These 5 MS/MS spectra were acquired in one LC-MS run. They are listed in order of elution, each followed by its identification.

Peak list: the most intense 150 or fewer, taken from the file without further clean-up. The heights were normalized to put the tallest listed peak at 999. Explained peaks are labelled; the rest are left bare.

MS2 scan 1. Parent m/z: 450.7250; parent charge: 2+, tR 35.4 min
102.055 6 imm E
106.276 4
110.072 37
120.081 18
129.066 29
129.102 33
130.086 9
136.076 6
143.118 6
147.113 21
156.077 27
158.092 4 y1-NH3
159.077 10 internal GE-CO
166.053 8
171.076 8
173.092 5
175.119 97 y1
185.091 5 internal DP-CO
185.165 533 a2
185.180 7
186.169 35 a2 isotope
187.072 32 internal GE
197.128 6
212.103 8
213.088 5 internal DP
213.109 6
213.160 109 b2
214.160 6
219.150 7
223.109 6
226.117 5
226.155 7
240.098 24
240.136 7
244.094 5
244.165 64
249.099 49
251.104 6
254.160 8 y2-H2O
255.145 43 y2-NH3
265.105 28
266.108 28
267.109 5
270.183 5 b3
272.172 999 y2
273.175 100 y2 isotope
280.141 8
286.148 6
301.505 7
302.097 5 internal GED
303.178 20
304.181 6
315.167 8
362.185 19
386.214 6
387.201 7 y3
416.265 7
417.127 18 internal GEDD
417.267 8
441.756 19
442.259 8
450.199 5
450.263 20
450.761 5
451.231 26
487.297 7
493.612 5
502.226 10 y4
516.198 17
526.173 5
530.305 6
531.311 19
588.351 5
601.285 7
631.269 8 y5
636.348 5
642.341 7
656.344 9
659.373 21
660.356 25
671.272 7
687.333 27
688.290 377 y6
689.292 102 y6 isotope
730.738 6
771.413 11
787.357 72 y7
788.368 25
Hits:
#1 LVGEDDPR (0.95)

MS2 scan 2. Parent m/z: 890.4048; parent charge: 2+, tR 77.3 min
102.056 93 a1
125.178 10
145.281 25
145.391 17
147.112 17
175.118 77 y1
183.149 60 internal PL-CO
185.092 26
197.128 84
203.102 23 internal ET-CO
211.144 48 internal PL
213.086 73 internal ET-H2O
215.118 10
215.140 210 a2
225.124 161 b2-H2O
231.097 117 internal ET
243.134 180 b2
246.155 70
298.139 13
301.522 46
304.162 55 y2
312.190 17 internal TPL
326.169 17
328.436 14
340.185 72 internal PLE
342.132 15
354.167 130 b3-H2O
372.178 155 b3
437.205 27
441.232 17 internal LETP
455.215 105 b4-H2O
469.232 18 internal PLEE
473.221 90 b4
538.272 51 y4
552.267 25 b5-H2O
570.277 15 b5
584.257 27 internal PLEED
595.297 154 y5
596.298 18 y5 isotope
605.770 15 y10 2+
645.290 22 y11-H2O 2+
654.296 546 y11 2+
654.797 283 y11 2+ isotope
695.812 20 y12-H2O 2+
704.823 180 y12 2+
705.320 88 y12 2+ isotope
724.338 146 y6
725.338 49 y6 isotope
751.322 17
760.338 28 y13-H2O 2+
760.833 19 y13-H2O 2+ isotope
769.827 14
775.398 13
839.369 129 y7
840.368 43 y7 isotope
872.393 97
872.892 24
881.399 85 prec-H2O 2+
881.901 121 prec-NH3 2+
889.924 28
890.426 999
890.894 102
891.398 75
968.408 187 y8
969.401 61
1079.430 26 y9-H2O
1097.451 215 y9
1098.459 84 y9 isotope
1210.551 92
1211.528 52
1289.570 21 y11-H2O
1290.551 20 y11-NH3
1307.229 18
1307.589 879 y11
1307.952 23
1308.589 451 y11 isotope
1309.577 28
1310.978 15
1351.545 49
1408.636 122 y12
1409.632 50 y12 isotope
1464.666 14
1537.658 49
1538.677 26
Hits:
#1 ELETPLEEDEGPHER (0.99)

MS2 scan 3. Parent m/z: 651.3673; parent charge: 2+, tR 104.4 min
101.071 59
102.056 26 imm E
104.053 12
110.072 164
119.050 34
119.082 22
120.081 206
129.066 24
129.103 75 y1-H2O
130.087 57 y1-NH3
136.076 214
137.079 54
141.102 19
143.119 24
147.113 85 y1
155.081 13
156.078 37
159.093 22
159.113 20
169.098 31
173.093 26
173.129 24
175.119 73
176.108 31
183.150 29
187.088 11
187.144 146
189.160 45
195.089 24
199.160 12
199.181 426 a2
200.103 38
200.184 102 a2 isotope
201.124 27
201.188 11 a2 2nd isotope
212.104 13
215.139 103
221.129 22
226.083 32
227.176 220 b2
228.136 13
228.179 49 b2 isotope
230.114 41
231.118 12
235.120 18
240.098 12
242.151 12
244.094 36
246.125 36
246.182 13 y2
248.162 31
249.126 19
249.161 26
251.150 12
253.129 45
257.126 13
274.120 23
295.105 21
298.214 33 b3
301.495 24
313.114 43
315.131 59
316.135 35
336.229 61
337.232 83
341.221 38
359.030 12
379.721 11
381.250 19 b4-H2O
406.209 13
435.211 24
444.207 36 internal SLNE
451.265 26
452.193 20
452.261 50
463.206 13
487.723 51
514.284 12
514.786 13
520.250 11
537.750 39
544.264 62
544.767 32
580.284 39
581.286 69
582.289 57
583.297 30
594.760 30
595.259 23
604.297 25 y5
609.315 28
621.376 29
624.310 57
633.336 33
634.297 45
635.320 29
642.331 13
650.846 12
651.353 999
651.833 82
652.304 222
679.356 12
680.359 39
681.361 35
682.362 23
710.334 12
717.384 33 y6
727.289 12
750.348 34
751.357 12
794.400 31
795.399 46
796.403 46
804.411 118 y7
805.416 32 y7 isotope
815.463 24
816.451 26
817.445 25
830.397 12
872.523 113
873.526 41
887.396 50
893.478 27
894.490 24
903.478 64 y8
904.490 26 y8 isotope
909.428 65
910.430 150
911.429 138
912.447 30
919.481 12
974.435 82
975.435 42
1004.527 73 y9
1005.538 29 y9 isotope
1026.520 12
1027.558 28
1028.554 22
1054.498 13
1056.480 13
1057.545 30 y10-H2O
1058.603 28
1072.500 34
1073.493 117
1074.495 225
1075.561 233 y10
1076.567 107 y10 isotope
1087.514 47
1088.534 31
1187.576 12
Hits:
#1 IIATVSLNEDVK (0.99)

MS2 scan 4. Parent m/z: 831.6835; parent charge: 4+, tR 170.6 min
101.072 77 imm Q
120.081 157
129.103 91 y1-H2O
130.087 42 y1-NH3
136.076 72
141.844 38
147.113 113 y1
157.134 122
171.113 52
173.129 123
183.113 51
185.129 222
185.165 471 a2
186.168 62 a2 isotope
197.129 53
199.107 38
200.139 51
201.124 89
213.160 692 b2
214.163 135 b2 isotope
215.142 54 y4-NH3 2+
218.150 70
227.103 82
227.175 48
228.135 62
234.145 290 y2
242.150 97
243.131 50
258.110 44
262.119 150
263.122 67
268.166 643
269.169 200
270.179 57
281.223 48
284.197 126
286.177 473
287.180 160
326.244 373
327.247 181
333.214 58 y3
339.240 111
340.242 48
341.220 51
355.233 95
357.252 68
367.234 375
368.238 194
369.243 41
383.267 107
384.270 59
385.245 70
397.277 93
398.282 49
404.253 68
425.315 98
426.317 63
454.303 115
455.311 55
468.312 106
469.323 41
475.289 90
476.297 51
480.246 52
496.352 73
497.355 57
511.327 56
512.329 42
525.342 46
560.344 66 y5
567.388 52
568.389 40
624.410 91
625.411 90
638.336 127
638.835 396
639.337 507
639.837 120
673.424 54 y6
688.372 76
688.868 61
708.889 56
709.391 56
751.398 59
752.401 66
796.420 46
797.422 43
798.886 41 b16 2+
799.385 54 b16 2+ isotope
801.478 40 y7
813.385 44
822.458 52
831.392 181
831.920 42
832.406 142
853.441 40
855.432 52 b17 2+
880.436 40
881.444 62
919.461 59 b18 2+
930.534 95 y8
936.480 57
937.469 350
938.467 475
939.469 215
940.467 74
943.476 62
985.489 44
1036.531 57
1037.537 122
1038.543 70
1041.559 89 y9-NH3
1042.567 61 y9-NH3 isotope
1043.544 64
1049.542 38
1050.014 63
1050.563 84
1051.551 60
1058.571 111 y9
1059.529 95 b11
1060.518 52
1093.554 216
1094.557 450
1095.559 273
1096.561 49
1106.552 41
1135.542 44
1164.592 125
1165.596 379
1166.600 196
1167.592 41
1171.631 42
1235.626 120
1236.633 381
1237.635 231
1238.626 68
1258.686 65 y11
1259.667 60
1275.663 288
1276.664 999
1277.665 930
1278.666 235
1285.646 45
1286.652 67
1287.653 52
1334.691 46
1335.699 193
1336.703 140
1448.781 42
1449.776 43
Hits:
#1 LVSSSTAVENASHQANLQVESLQEQLNLVSK (0.90)
Another precursor seems to contribute: ALTVPELTQQVFDAK/2 at m/z 830.45, with 185.129 b2; 218.150 y2; 286.177 b3; 385.245 b4; 480.246 y4; 936.480 y8; 1275.663 y11

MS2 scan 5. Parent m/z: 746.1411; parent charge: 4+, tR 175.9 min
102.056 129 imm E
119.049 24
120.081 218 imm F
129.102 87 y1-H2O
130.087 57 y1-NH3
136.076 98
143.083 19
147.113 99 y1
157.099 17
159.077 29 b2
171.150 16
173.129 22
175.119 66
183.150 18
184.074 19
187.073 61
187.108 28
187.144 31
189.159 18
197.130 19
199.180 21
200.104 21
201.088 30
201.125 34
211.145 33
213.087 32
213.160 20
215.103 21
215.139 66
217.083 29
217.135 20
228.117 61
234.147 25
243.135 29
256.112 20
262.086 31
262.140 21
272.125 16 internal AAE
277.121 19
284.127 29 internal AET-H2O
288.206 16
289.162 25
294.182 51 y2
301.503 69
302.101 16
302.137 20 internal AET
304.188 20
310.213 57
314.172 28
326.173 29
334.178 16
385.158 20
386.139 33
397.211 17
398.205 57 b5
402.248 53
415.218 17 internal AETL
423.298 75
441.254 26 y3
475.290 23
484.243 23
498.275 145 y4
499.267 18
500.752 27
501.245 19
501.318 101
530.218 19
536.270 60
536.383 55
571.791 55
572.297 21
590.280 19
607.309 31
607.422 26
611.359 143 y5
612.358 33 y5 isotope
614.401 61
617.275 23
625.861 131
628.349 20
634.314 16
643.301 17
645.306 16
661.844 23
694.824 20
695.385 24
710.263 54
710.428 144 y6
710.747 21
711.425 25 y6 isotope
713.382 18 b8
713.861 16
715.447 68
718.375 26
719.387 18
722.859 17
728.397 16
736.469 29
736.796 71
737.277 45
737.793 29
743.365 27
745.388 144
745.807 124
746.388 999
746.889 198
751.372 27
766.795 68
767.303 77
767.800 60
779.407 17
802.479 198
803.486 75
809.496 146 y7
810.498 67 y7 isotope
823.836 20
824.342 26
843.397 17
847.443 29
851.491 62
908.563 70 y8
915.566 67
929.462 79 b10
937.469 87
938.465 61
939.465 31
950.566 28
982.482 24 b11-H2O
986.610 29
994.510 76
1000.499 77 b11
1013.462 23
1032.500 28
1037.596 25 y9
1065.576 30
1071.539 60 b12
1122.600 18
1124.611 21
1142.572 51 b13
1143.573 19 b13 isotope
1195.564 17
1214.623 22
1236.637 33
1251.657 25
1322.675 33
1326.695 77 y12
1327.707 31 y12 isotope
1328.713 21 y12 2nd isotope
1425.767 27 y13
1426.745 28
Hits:
#1 TGPAATTLTDAAAAETLVDSSEVVVIGFFK (0.99)

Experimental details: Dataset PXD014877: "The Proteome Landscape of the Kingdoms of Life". Sample conditions: organism: Gallus gallus; fraction: high-pH fraction 7. Proteins were proteolysed with trypsin. How were the spectra acquired? On Q Exactive, using HCD.